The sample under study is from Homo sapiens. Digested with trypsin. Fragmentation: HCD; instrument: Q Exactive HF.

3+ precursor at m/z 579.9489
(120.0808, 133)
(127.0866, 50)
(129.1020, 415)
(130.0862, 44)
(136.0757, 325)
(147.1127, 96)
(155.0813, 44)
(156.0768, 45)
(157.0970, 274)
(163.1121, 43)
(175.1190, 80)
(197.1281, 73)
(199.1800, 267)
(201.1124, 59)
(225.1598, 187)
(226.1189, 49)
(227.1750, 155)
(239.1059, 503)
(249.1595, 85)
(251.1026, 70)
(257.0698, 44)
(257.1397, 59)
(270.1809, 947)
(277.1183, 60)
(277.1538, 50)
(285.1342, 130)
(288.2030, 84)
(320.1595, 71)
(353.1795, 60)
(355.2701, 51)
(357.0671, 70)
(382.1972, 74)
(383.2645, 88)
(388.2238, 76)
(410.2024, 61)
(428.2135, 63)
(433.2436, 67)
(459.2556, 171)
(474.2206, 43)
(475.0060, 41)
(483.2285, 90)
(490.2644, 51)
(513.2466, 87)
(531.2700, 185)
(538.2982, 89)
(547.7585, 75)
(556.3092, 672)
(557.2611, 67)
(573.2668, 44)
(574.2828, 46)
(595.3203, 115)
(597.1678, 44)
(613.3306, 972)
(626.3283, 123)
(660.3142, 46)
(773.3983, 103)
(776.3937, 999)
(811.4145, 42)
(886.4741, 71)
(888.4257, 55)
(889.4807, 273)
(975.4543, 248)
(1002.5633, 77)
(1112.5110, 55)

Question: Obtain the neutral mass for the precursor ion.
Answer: Evaluating 3 × (m/z − 1.00728) gives 1736.825 Da.

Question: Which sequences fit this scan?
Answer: HFEVLHSDLEPQMR
Probability: 99%

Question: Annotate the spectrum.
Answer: 120.08 imm(F); 175.12 y1; 257.14 a2; 285.13 b2; 382.20 b6^2+; 474.22 b8-H2O^2+; 483.23 b8^2+; 513.25 b4; 531.27 y4; 547.76 y9-H2O^2+; 626.33 b5; 660.31 y5; 773.40 y6; 888.43 y7; 975.45 y8; 1112.51 y9

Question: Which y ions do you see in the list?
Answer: y1, y4, y5, y6, y7, y8 and y9.